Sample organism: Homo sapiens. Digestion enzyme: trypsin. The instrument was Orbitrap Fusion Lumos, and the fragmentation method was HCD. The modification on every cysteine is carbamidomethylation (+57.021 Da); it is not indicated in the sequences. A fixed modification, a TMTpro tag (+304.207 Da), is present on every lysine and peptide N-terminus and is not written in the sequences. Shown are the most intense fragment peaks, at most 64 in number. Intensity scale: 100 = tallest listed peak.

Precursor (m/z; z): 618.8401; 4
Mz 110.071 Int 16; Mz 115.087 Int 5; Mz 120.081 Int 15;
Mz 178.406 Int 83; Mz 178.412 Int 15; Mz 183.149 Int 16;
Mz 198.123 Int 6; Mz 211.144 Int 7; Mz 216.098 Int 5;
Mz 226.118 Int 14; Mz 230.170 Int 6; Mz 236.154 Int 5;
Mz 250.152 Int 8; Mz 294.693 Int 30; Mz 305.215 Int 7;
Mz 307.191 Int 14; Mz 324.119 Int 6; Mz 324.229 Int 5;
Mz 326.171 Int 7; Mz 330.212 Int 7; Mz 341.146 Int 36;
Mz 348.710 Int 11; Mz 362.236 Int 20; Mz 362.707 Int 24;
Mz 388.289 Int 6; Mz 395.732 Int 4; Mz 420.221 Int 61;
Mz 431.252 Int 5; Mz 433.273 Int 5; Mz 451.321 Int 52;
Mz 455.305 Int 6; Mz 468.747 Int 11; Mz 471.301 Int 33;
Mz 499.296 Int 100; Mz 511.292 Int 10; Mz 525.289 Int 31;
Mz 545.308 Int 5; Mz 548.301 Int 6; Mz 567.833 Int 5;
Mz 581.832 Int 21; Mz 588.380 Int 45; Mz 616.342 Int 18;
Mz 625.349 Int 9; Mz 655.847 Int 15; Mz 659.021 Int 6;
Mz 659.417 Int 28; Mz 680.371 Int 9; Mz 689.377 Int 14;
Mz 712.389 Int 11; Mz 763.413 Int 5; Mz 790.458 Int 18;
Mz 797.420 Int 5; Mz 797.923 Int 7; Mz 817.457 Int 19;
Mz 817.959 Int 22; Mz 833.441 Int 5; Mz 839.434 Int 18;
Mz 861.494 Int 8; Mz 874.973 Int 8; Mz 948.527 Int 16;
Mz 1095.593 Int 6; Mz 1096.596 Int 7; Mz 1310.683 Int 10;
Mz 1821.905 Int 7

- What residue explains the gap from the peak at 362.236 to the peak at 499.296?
  Gap of 137.060 observed, consistent with residue mass 137.059 for histidine (H).

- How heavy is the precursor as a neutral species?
  The value is 2471.331 Da, the product of (m/z − 1.00728) and 4.

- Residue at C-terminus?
  Lysine (K).

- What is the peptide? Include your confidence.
  GHPQDPLLSQFSAMAHK (confidence 0.99)

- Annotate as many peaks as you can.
  110.07 = immonium H | 120.08 = immonium F | 183.15 = internal-PL-CO | 198.12 = internal-PQ-CO | 211.14 = internal-PL | 216.10 = internal-SQ | 226.12 = internal-PQ | 250.15 = b(2)^2 | 294.69 = y(2)^2 | 305.22 = cleaved tag | 324.23 = internal-PLL | 326.17 = internal-DPL | 330.21 = y(3)^2 | 341.15 = internal-PQD | 362.24 = b(1) | 362.71 = b(4)^2 | 395.73 = y(4)^2 | 420.22 = b(5)^2 | 431.25 = y(5)^2 | 451.32 = y(1) | 468.75 = b(6)^2 | 471.30 = a(2) | 499.30 = b(2) | 525.29 = b(7)^2 | 545.31 = y(12)^3 | 548.30 = y(7)^2 | 581.83 = b(8)^2 | 588.38 = y(2) | 616.34 = b(9)-H2O^2 | 625.35 = b(9)^2 | 655.85 = y(9)^2 | 659.42 = y(3) | 680.37 = b(10)-H2O^2 | 689.38 = b(10)^2 | 712.39 = y(10)^2 | 790.46 = y(4) | 797.42 = b(12)-H2O^2 | 797.92 = b(12)-H2O^2 isotope | 817.46 = y(12)^2 | 817.96 = y(12)^2 isotope | 839.43 = b(5) | 861.49 = y(5) | 874.97 = y(13)^2 | 948.53 = y(6) | 1095.59 = y(7) | 1096.60 = y(7) isotope | 1310.68 = y(9)

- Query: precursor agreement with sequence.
  The m/z calculates to 618.8383, so the error is +2.9 ppm.

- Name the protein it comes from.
  Gem-associated protein 4 (GEMIN4, P57678), residues 172 to 188.

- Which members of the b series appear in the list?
  b1, b2, b4, b5, b6, b7, b8, b9 and b10.